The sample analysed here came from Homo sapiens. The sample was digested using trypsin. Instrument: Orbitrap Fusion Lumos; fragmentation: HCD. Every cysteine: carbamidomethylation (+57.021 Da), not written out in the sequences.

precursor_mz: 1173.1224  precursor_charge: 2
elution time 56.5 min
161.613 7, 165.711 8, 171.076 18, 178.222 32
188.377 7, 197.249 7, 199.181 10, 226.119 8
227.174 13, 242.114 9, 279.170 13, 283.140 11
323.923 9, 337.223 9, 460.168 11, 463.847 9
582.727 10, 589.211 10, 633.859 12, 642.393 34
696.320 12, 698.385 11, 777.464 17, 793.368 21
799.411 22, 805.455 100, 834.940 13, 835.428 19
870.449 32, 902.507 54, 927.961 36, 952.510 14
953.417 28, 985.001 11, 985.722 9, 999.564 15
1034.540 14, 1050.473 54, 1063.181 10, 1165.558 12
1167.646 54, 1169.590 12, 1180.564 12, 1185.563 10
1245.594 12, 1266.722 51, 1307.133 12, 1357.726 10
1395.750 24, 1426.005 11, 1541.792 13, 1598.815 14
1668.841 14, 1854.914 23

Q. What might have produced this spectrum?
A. LLASTRYPPPAVESDAADIVFL - secure

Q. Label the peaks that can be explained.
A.
199.181  a2
227.174  b2
279.170  y2
633.859  b12++
642.393  b6
698.385  b13++
777.464  a7
799.411  b15++
805.455  b7
834.940  b16++
870.449  b17++
902.507  b8
927.961  b18++
999.564  b9
1167.646  b11
1266.722  b12
1395.750  b13
1668.841  b16
1854.914  b18

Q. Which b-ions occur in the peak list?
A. b2, b6, b7, b8, b9, b11, b12, b13, b15, b16, b17 and b18.